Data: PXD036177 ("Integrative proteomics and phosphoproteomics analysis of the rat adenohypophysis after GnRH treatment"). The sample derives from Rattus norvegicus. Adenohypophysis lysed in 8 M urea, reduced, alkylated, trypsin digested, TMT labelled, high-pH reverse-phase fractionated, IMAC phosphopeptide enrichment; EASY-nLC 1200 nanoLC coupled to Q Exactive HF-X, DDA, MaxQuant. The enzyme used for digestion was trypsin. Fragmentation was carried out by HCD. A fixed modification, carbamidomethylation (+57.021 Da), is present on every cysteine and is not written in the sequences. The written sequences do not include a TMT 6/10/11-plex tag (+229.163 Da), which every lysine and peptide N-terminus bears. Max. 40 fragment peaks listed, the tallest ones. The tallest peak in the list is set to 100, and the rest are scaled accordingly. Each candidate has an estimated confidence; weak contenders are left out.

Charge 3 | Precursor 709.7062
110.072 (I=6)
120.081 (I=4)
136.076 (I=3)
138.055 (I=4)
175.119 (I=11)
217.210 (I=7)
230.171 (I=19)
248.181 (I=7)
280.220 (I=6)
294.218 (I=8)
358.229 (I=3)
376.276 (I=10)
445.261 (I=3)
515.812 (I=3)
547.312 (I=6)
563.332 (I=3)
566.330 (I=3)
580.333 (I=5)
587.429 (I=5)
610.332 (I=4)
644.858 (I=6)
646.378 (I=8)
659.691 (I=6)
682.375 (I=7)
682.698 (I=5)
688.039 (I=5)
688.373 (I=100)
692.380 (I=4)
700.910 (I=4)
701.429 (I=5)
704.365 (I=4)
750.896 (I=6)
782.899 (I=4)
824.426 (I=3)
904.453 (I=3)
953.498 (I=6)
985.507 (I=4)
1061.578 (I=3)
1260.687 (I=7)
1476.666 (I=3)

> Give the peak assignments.
120.081 immonium F
175.119 y1
230.171 tag ion
294.218 b1++
515.812 b5++
563.332 y4
580.333 b6++
587.429 b1
644.858 b7++
688.373 parent-CH4SO+++
692.380 y5
782.899 b9++
904.453 b11-NH3++

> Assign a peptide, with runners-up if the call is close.
KPMSQEEM[+15.9949]EFIQR
Estimated confidence: secure, 99%